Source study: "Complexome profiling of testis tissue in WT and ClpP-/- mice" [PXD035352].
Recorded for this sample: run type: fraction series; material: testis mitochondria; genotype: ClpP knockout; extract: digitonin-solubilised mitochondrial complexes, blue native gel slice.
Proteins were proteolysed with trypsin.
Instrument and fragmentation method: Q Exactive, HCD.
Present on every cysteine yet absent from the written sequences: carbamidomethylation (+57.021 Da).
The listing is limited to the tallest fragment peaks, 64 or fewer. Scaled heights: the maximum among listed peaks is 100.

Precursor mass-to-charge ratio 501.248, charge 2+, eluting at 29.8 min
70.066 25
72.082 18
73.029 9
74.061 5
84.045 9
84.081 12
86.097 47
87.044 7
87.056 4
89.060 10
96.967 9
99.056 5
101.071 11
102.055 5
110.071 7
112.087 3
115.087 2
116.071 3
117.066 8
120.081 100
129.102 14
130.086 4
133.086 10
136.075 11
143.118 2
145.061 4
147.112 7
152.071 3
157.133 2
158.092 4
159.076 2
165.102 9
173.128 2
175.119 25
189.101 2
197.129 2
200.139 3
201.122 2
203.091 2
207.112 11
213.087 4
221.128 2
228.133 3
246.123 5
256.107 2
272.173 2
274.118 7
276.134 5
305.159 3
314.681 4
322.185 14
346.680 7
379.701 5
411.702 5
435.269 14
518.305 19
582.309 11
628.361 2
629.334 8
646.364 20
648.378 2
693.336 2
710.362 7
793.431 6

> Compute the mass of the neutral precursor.
1000.481 Da. Working: subtract the proton mass 1.00728 from the m/z, then multiply by 2.

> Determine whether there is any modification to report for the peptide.
Yes - oxidation on M5.

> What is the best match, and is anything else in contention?
* GSFQM[Oxidation]IFR, probability 99%

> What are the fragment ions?
y1: 175.119
y2: 322.185
y3: 435.269
y4: 582.309
y5: 710.362
b2: 145.061
y1-NH3: 158.092
y2-NH3: 305.159
y4-CH4SO: 518.305
y5-CH4SO: 646.364
y5-NH3: 693.336
y6-CH4SO: 793.431
b3-H2O: 274.118
a2: 117.066
internal-FQ: 276.134
imm(Q-NH3): 84.045
imm(L/I): 86.097
imm(Q): 101.071
imm(R-NH3): 112.087
imm(F): 120.081

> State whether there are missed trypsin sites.
There are none.

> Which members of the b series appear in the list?
b2.